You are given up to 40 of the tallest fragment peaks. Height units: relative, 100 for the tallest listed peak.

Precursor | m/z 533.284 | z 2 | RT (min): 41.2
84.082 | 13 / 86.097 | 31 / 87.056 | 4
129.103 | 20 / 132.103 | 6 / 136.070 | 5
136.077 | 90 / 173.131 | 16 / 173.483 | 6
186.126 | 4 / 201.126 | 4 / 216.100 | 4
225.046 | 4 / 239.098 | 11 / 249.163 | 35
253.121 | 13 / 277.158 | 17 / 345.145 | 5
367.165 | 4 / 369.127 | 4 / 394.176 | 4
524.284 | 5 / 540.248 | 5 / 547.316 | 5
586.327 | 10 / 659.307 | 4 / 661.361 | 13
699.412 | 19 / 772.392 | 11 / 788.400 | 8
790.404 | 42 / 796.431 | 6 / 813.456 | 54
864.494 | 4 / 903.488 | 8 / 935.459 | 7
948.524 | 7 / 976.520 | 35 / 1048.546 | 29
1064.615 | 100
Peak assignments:
immonium K-NH3 84.082
immonium L/I 86.097
immonium N 87.056
immonium Y 136.077
y2 253.121
int(SQE) 345.145
y3 367.165
prec-H2O^2 524.284
b5 586.327
b6 699.412
b7-NH3 796.431
b7 813.456
a8 948.524
b8 976.520
Candidates, best first:
1) KLSQEINYA (confidence 95%)
PTMs: none
Bonds covered: 4 of 8
Species: Homo sapiens
Residues the ladder does not order: K1-E5
Likely also present: YLENGKETL/2 at m/z 533.78, with y1 132.103, b2 277.158, y5 547.316, y6 661.361, y7 790.404, y8 903.488, b8 935.459

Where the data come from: In terms of species, the sample is from Homo sapiens. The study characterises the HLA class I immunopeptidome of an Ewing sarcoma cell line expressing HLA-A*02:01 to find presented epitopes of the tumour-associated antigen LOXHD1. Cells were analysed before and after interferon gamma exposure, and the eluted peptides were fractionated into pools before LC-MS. The sample: run type: fraction series; strain: SK-N-MC expressing HLA-A*02:01; material: cells; health: Ewing sarcoma; treatment: untreated; extract: HLA class I peptides (bb7.2 immunoprecipitation); fraction: 4. Enzyme: none (no digestion step). Acquired on Orbitrap Fusion.